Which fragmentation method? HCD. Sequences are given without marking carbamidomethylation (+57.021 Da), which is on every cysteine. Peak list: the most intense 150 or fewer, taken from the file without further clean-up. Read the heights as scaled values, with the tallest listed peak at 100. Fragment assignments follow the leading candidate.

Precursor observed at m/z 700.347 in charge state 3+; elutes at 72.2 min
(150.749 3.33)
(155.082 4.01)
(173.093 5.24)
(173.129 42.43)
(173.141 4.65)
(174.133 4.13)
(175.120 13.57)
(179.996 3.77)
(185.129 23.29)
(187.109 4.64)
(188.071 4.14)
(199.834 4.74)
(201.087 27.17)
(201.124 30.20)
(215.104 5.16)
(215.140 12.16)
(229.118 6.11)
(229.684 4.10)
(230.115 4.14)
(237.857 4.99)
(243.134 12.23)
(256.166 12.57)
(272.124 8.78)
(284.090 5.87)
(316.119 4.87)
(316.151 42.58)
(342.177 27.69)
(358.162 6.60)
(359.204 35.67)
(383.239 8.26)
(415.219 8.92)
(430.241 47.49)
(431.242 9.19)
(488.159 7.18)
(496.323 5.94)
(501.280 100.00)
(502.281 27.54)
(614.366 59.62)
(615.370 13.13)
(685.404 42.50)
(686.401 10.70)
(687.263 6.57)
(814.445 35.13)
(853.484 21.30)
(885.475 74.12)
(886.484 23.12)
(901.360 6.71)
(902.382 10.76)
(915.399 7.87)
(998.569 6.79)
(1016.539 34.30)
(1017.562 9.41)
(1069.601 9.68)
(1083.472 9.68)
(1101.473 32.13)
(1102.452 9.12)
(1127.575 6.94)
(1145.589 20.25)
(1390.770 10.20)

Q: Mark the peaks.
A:
175.120,y1 +R
359.204,y3 +PS
430.241,y4 +A
501.280,y5 +A
614.366,y6 +L
685.404,y7 +A
814.445,y8 +E
885.475,y9 +A
998.569,y10 +I
1069.601,y11 +A
201.124,b2 +SL
316.151,b3 +D
415.219,b4 +V
902.382,b9
1101.473,b11 +QA
342.177,y3-NH3
1083.472,b11-H2O
173.129,a2
173.093,internal-AE-CO
185.129,internal-AI
187.109,internal-DV-CO
201.087,internal-AE
215.104,internal-DV
229.118,internal-LD
256.166,internal-AIA
272.124,internal-DVG
174.133,a2 isotope
431.242,y4 isotope
502.281,y5 isotope
615.370,y6 isotope
686.401,y7 isotope
886.484,y9 isotope

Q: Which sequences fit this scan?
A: SLDVGEEGDQAIAEALAAPSR
Conf.: 99%

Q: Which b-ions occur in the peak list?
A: b2, b3, b4, b9 and b11.